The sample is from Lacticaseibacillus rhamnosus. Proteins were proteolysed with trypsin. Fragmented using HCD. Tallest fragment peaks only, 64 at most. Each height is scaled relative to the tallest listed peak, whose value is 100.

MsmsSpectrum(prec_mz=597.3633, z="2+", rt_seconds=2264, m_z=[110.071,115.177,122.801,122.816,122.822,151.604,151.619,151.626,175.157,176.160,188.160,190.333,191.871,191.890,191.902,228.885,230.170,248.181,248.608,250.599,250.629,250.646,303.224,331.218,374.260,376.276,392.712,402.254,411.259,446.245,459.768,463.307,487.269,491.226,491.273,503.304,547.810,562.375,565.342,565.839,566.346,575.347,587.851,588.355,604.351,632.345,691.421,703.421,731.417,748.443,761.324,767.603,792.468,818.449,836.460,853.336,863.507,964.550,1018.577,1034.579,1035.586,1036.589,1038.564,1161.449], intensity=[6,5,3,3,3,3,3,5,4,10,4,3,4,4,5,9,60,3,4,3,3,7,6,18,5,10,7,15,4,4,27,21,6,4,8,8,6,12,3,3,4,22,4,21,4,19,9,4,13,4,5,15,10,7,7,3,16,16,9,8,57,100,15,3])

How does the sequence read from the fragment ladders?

The precursor at m/z 597.3633, charge 2+, has a neutral mass of 1192.712 Da.

Series: y; read from: C-terminus; start: water plus a proton (19.018):
y1 376.276: +357.258 = K(+229.16)
y2 463.307: +87.031 = S
y3 562.375: +99.068 = V
y4 691.421: +129.046 = E
y5 792.468: +101.047 = T
y6 863.507: +71.039 = A
Subtract the last y ion from the whole peptide (MH+): 330.21 = T with the terminal +229.16

b series from the N-terminal end, starting value H+ (1.007):
b1 331.218: +330.211 = T with the terminal +229.16
b2 402.254: +71.036 = A
b3 503.304: +101.050 = T
b4 632.345: +129.041 = E
b5 731.417: +99.072 = V
b6 818.449: +87.032 = S
The gap from the last b ion to the whole peptide (MH+, less water) is 357.26, which corresponds to K(+229.16)

The spectrum matches (tmt)-TATEVSK(tmt), whose calculated mass is 1192.707 Da.

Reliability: very strong
Annotation: 230.170 = tag ion; 303.224 = a1; 331.218 = b1; 374.260 = a2; 376.276 = y1; 402.254 = b2; 463.307 = y2; 503.304 = b3; 562.375 = y3; 588.355 = precursor-H2O++; 604.351 = a4; 632.345 = b4; 691.421 = y4; 703.421 = a5; 731.417 = b5; 792.468 = y5; 818.449 = b6; 863.507 = y6